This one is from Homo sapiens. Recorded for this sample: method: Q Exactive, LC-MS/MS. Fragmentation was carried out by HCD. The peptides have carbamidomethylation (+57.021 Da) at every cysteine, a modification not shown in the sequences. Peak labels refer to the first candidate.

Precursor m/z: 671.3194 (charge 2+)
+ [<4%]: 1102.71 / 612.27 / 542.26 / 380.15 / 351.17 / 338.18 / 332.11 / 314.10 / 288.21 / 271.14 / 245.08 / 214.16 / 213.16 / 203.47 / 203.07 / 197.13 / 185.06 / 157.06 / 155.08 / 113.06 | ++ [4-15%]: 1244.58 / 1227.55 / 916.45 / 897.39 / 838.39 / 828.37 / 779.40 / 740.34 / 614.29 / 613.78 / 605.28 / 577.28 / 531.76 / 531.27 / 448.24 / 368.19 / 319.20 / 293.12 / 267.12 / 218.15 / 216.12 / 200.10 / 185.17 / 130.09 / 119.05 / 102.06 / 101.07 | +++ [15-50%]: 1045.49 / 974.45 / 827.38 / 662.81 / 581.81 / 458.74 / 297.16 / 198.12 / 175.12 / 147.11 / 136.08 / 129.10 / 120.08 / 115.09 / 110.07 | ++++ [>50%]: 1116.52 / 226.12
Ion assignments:
b2	226.12
y10	1116.52
b3	297.16
y9	1045.49
y7	827.38
imm Y	136.08
y8	974.45
a2	198.12
imm F	120.08
y1-H2O	129.10
y1	147.11
prec-NH3++	662.81
b4	368.19
y3	319.20
imm Q	101.07
y2	218.15
y6	740.34
y1-NH3	130.09
y11-H2O++	613.78
y5	577.28
y11-NH3	1227.55
y4	448.24
imm E	102.06
int QA	200.10
int YE	293.12
y11	1244.58
b4-NH3	351.17
int SYE	380.15
int QAA	271.14
Plausible peptides: {"PQAAFSYEETAK": "near certain, 99%"}
Mods: none
Chemical formula: C60H88N14O21
Precursor mass error: -0.4 ppm
Matched intensity: 66%
Backbone bonds with an ion: 11 of 11
Protein match: Plexin-B1 (PLXNB1, O43157)
Protein positions: 194-205